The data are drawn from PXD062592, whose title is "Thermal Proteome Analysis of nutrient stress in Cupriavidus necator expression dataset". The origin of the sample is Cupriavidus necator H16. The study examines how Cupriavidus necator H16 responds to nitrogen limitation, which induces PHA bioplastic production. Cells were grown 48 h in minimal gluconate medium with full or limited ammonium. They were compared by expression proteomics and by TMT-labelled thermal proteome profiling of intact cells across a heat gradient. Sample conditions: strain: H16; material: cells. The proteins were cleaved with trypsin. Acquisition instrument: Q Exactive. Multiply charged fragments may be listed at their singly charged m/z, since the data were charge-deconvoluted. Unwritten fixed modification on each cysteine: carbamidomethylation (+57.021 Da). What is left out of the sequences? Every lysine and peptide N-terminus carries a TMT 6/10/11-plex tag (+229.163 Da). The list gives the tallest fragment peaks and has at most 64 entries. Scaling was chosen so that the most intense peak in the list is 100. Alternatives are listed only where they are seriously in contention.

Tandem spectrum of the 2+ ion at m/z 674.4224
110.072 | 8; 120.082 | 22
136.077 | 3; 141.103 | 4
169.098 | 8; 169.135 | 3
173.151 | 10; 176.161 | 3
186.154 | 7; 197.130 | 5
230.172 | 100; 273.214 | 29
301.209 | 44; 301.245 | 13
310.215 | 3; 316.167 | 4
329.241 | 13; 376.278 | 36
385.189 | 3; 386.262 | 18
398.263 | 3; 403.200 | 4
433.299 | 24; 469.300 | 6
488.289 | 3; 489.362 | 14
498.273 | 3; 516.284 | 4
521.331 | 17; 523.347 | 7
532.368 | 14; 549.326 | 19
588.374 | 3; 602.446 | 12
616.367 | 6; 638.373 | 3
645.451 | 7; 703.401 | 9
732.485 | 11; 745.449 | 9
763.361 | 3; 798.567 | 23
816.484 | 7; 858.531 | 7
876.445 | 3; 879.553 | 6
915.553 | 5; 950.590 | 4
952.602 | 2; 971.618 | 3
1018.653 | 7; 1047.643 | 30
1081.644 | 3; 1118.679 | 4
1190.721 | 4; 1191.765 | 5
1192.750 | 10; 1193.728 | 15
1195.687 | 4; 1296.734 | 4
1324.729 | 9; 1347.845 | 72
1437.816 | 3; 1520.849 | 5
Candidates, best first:
1) APAFSLVGK (prob. 0.99)
Molecular formula: C58[13C]8H108N12[15N]2O15; Calculated monoisotopic mass: 1346.8328 Da; Explained intensity: 60%; Cleavages seen: 8 of 8; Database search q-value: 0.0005; Measured neutral mass: 1346.830 Da; Residues whose order the peaks leave open: none
Fragment ions: imm(F) (120.082) | cleaved tag (230.172) | a1 (273.214) | b1 (301.209) | internal-PAF (316.167) | y1 (376.278) | b2 (398.263) | internal-PAFS (403.200) | y2 (433.299) | b3 (469.300) | internal-PAFSL (516.284) | y3 (532.368) | a4 (588.374) | b4 (616.367) | y4 (645.451) | b5 (703.401) | y5 (732.485) | b6 (816.484) | y6 (879.553) | b7 (915.553) | y7 (950.590) | y8 (1047.643) | parent (1347.845)